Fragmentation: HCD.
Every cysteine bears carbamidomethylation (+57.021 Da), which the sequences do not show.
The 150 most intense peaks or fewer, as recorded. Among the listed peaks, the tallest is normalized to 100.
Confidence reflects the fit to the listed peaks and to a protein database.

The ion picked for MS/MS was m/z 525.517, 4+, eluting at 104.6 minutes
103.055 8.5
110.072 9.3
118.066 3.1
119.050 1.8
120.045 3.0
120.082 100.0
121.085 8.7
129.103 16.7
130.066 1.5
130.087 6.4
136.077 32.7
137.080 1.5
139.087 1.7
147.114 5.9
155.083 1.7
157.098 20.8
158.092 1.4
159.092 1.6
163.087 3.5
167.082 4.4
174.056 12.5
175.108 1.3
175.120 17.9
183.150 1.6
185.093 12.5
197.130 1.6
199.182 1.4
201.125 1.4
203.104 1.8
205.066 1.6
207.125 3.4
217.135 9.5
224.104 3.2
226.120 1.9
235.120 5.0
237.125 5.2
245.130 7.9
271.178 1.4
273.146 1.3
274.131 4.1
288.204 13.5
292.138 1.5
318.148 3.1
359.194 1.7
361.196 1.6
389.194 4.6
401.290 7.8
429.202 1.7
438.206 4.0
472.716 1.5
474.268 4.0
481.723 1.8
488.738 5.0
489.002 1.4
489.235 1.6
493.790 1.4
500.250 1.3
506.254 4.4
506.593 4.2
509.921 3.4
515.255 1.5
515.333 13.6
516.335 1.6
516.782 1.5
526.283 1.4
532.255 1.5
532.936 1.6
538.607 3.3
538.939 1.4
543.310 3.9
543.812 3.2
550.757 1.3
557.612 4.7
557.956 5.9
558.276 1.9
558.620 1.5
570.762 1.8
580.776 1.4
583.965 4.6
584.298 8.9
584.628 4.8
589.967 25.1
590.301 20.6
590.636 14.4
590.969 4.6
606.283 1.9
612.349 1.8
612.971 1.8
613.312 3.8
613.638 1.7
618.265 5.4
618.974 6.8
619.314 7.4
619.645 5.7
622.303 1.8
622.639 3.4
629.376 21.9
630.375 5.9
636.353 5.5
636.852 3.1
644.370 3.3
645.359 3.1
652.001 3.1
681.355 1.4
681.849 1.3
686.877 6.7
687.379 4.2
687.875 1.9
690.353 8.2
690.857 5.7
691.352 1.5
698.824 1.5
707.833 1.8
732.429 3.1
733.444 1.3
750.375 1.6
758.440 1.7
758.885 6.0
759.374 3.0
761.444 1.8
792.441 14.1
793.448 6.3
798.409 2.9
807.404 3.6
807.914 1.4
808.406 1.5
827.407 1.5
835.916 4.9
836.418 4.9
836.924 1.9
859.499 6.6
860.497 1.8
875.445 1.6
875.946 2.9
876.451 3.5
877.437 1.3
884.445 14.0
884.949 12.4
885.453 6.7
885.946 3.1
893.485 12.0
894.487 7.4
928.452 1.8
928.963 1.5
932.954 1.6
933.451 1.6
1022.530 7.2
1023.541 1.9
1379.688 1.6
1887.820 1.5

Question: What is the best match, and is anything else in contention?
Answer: FPSPGPHGGDKETYNNIIR - 99%

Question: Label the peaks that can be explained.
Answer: y1 = 175.120; y2 = 288.204; y3 = 401.290; y4 = 515.333; y5 = 629.376; y6 = 792.441; y7 = 893.485; y8 = 1022.530; y12 = 1379.688; y12^2 = 690.353; y13^2 = 758.885; y13^3 = 506.254; y14^2 = 807.404; y14^3 = 538.607; y15^2 = 835.916; y15^3 = 557.612; y16^2 = 884.445; y16^3 = 589.967; y17^3 = 618.974; b2 = 245.130; b8^2 = 389.194; y1-NH3 = 158.092; y2-NH3 = 271.178; y5-NH3 = 612.349; y7-NH3 = 876.451; y12-H2O^2 = 681.355; y13-NH3^2 = 750.375; y14-H2O^2 = 798.409; y15-NH3^2 = 827.407; y16-H2O^2 = 875.445; y16-NH3^2 = 875.946; b8-H2O = 759.374; a2 = 217.135; int(PG) = 155.083; int(PS-CO) = 157.098; int(PS-H2O) = 167.082; int(PS) = 185.093; int(PH-CO) = 207.125; int(PH) = 235.120; int(KET) = 359.194; imm H = 110.072; imm F = 120.082; imm Y = 136.077; imm F+i = 121.085; imm Y+i = 137.080; y13^3+i = 506.593; y4+i = 516.335; y14^3+i = 538.939; y16^3+i = 590.301; y16^3+2i = 590.636; y16^3+3i = 590.969; y17^3+i = 619.314; y17^3+2i = 619.645; y5+i = 630.375; y12^2+i = 690.857; y6+i = 793.448; y15^2+i = 836.418; y15^2+2i = 836.924; y16^2+i = 884.949; y16^2+2i = 885.453; y7+i = 894.487; y8+i = 1023.541

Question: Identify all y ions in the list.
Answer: y1, y2, y3, y4, y5, y6, y7, y8, y12, y13, y14, y15, y16 and y17.